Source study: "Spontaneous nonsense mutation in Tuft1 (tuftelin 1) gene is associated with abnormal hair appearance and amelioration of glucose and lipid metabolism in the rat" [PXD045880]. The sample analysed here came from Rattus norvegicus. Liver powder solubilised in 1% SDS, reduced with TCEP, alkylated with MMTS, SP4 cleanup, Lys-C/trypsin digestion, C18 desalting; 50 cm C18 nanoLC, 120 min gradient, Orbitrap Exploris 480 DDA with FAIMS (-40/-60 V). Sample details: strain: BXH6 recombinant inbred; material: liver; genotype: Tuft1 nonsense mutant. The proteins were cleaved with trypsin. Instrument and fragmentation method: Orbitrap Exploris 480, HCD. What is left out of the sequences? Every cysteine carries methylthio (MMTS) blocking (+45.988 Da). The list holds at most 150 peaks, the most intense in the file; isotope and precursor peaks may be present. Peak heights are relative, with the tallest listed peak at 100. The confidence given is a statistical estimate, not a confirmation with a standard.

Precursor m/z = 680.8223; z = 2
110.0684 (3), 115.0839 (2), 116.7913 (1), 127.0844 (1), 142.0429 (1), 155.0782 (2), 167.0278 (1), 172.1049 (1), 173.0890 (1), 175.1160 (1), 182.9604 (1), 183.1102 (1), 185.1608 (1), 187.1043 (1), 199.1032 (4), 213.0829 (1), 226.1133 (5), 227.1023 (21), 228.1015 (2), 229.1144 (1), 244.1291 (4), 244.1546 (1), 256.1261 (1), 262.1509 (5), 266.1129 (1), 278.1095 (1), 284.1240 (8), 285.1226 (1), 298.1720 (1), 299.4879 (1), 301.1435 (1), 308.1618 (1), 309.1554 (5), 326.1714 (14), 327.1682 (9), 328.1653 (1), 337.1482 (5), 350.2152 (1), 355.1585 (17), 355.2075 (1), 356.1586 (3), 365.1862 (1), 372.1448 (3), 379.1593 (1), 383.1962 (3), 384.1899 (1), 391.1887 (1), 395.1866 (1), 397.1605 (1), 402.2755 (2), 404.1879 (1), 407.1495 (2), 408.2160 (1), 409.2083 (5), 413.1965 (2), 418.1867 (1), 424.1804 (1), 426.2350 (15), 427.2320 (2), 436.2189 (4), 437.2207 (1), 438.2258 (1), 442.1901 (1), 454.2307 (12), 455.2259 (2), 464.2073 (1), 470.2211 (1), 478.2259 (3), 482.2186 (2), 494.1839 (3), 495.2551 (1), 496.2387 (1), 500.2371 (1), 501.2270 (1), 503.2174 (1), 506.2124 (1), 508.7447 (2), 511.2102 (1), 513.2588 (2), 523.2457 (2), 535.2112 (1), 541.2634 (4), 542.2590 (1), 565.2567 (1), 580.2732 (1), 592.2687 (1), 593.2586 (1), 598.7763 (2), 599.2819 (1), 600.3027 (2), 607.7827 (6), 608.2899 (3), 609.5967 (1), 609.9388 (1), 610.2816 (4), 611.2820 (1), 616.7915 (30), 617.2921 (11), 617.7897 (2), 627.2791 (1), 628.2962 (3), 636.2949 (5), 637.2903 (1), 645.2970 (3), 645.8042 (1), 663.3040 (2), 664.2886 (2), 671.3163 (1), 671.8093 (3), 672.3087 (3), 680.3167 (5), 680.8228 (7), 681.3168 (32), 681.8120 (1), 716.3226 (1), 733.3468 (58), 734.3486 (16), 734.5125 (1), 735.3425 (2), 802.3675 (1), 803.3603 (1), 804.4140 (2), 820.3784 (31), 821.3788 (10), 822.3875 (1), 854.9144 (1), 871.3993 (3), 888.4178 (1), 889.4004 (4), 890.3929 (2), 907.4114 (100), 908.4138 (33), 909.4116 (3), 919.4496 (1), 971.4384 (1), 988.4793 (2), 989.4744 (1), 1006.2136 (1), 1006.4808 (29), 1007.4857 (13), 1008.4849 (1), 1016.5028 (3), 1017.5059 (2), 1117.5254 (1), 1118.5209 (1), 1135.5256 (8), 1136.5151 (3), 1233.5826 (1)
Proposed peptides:
  AGPEVSSPGTSESR [99%]
Modified residues: none; Elemental formula: C54H89N17O24; Calculated mass: 1359.6266 Da; Precursor mass error: +2.5 ppm; Explained intensity: 75%; Protein's organism: Rattus norvegicus; Precursor neutral mass: 1359.630 Da; Order taken from the database: G9-T10
Peak identities:
175.1160	y1
262.1509	y2
391.1887	y3
478.2259	y4
636.2949	y6
733.3468	y7
820.3784	y8
907.4114	y9
1006.4808	y10
1135.5256	y11
616.7915	y12 2+
645.2970	y13 2+
355.1585	b4
454.2307	b5
541.2634	b6
628.2962	b7
716.3226	y7-NH3
802.3675	y8-H2O
803.3603	y8-NH3
889.4004	y9-H2O
890.3929	y9-NH3
988.4793	y10-H2O
607.7827	y12-H2O 2+
337.1482	b4-H2O
436.2189	b5-H2O
523.2457	b6-H2O
610.2816	b7-H2O
327.1682	a4
426.2350	a5
600.3027	a7
671.8093	precursor-H2O 2+
680.8228	precursor 2+
227.1023	int PE
266.1129	int GPE-H2O
284.1240	int GPE
308.1618	int PEV-H2O
326.1714	int PEV
500.2371	int PEVSS
356.1586	b4 13C
437.2207	b5-H2O 13C
608.2899	y12-H2O 2+ 13C
611.2820	b7-H2O 13C
617.2921	y12 2+ 13C
617.7897	y12 2+ 13C2
645.8042	y13 2+ 13C
672.3087	precursor-H2O 2+ 13C
734.3486	y7 13C
821.3788	y8 13C
822.3875	y8 13C2
908.4138	y9 13C
909.4116	y9 13C2
989.4744	y10-H2O 13C
1007.4857	y10 13C
1008.4849	y10 13C2